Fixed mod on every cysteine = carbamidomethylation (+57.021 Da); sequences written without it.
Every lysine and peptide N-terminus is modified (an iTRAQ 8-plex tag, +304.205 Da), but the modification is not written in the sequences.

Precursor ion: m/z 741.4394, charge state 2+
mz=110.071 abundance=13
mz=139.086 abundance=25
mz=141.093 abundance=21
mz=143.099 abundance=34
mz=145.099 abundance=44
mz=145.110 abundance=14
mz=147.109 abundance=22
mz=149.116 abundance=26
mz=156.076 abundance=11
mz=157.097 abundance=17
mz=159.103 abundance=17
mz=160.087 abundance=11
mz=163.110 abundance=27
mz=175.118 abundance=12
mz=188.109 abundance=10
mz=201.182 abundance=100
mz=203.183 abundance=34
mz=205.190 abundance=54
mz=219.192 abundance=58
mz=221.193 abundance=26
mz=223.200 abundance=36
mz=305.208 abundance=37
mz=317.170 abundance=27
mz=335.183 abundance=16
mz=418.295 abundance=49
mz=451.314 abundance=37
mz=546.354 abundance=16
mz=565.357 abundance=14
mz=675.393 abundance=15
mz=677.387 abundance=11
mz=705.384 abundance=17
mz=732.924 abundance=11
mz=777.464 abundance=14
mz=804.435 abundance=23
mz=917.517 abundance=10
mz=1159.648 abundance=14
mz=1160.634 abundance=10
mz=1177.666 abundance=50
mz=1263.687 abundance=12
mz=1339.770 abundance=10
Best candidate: LQEEINK
P(correct): 0.99
Theoretical neutral mass: 1480.8711 Da; Bonds covered: 6 of 6; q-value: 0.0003; Taxon: Penaeus vannamei; Precursor neutral mass: 1480.864 Da; Stretches of unproven order: none
Marked peaks:
ion	m/z
intact tag	305.208
b1	418.295
y1	451.314
b2	546.354
y2	565.357
b3	675.393
precursor-NH3^2+	732.924
b4	804.435
b5	917.517

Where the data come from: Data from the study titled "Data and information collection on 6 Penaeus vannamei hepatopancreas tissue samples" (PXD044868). Taxonomy: Penaeus vannamei. Experimental condition: material: hepatopancreas; treatment: white spot syndrome virus infection; time: 12 h post infection. Digestion was done with trypsin. Acquisition was done on Q Exactive HF.